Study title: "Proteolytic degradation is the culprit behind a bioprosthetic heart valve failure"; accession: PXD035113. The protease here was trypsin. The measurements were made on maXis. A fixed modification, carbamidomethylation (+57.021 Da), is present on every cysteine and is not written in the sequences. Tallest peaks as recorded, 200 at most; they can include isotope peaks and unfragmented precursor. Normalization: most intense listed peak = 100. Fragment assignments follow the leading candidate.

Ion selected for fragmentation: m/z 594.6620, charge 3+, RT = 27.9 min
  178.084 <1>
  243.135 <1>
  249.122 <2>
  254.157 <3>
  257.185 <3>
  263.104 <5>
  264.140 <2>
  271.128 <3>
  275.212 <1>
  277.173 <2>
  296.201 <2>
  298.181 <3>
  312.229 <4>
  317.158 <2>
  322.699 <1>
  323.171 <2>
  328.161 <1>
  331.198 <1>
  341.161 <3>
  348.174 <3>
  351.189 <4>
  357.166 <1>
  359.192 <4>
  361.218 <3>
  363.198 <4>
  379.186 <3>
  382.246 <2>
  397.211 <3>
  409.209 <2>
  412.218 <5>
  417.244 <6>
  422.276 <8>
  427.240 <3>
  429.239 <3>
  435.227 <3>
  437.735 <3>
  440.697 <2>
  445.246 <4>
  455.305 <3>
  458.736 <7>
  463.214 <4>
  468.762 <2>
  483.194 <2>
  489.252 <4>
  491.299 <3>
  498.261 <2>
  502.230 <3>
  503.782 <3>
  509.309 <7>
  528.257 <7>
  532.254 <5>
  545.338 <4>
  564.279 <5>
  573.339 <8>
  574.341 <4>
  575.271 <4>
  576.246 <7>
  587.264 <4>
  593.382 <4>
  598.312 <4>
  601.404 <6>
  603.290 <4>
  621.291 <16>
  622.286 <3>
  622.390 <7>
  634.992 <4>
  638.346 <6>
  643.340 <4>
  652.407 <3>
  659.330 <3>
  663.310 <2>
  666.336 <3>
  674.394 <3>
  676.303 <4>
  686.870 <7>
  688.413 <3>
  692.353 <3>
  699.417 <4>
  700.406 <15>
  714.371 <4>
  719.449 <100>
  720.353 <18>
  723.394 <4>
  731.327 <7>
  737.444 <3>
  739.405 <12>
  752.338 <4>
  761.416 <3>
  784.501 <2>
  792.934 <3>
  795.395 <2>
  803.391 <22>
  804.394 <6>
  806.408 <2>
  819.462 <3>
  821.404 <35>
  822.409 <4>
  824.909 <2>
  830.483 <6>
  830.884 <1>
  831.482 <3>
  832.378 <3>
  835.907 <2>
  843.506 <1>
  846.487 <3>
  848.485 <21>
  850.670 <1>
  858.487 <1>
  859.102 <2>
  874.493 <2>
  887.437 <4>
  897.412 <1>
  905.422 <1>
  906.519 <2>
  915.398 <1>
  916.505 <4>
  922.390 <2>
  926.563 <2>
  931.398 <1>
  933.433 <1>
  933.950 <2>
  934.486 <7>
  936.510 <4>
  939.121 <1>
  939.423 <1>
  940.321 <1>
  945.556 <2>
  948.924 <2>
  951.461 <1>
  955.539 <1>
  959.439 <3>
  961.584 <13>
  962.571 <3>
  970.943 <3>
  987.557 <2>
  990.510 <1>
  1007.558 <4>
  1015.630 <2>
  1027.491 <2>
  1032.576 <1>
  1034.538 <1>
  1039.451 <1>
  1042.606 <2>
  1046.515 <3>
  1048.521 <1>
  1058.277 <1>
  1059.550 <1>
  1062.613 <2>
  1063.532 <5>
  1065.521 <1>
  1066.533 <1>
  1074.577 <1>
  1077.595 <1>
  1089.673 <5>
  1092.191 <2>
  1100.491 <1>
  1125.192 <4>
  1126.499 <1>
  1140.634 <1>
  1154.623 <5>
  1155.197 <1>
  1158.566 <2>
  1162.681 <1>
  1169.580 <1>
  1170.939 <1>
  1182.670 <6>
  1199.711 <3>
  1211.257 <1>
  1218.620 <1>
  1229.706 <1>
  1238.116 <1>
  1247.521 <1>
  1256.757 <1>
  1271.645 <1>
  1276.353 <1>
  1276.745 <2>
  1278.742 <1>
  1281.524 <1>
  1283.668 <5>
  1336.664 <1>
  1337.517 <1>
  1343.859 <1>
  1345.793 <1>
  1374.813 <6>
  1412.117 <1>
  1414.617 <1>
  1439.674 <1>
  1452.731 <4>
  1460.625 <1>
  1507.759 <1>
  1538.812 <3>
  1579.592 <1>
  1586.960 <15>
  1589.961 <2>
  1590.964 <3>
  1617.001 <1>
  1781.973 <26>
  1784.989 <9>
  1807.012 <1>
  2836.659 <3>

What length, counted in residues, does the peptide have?
15 amino acid residues.

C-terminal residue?
Lysine (K)

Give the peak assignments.
internal-LE = 243.135, internal-TF = 249.122, internal-FD = 263.104, y2 = 275.212, a3 = 331.198, b3 = 359.192, y3 = 422.276, internal-PLSF = 445.246, b8-H2O^2 = 458.736, y4-H2O = 491.299, y4 = 509.309, internal-PLSFK = 573.339, internal-PLSFK 13C = 574.341, b5 = 621.291, y5 = 622.390, y6 = 719.449, b6 = 720.353, b7-H2O = 803.391, b7-H2O 13C = 804.394, b7 = 821.404, b7 13C = 822.409, y7-H2O = 830.483, y7-H2O 13C = 831.482, y7 = 848.485, b8 = 934.486, y8 = 961.584, b9-NH3 = 1046.515, y9 = 1062.613, b9 = 1063.532, b13 = 1507.759, parent = 1781.973

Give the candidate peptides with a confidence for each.
1. KETFDVTLEPLSFKK | 99%

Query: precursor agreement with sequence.
With a calculated m/z of 594.6610, the error comes to +1.7 ppm.

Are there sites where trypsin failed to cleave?
2 missed, following K1 and K14.